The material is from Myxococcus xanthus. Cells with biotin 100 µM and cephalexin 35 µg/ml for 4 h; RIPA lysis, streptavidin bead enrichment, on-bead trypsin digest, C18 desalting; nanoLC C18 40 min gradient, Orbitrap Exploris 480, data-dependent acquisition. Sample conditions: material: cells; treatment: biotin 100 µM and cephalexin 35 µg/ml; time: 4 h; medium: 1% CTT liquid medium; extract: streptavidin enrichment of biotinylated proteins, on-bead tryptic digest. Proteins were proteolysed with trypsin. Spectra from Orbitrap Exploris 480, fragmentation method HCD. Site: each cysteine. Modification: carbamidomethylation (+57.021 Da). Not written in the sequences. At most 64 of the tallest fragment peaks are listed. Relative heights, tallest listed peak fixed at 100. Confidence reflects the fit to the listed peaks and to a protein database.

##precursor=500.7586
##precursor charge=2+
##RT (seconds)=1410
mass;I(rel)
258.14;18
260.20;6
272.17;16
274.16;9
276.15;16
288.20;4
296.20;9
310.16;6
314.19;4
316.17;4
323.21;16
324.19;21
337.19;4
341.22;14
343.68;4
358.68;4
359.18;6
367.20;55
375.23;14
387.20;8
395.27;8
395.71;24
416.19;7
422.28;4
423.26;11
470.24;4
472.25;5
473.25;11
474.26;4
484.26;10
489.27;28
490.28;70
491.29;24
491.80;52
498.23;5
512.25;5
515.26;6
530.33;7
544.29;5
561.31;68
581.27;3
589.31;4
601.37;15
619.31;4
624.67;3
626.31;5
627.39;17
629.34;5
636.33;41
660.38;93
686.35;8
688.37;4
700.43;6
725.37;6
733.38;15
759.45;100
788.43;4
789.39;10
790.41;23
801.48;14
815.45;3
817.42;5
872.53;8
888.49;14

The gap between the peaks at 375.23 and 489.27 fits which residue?
Difference 114.04, in line with asparagine (N) (residue mass 114.04).

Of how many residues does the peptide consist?
A total of 9 residues.

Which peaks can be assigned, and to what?
y2-H2O = 258.14 | y2 = 276.15 | y5-NH3(2+) = 310.16 | y6-NH3(2+) = 358.68 | y6(2+) = 367.20 | y3 = 375.23 | y7-NH3(2+) = 387.20 | y7(2+) = 395.71 | internal GPFN = 416.19 | y4-NH3 = 472.25 | a5 = 484.26 | y4 = 489.27 | b5 = 512.25 | y5-NH3 = 619.31 | y5 = 636.33 | b7 = 725.37 | y6 = 733.38 | y7 = 790.41

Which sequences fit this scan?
{"(-17.03)-QVGPFNVEK": 0.99}
Apparently also in the isolation window: QLVVAPFAR (2+), giving b3 = 341.22 | y4 = 490.28 | y5 = 561.31 | y6 = 660.38 | y7 = 759.45